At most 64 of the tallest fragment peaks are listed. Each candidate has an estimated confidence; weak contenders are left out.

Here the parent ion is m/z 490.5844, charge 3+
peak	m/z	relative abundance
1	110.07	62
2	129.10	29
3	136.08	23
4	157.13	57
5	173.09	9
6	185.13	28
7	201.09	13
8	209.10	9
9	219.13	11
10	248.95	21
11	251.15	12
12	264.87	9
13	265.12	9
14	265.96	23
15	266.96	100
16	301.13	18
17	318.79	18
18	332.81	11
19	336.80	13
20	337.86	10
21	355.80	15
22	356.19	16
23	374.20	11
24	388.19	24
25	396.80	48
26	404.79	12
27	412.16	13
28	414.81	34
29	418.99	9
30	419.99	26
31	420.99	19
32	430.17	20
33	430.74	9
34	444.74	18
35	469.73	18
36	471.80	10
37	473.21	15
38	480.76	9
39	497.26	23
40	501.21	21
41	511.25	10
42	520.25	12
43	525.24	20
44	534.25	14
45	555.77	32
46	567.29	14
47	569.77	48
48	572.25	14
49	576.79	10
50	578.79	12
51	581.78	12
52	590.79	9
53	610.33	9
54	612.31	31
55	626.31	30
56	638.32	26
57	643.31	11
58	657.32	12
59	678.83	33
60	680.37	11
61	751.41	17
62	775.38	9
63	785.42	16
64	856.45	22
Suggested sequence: LAEYHAKATEHLS, 99%
PTMs: none
Molecular formula: C65H100N18O21
Error: +0.2 ppm
Intensity explained: 32%
Bonds covered: 9 of 12
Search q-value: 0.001
Observed mass: 1468.731 Da
Marked peaks:
- imm. H, 110.07
- a2, 157.13
- y12++, 678.83
- b11++, 626.31
- b2, 185.13
- imm. Y, 136.08
- y9++, 497.26
- y8, 856.45
- int. AEYH, 501.21
- int. EYH, 430.17
- y3, 356.19
- y7, 785.42
- int. EYH-H2O, 412.16
- y6, 657.32
- y10++, 578.79
- y11++, 643.31
- y2, 219.13

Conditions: The sample was prepared from Homo sapiens. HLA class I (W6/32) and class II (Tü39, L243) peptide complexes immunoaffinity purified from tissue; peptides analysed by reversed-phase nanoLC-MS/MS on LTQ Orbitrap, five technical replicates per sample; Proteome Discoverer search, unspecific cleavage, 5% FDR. Experimental condition: material: tumor tissue; clinical group: clear cell renal cell carcinoma; extract: HLA class II peptides (Tü39 and L243 immunoprecipitation). No protease step here; the peptides were measured undigested. For these measurements the instrument was LTQ Orbitrap and fragmentation was done by HCD.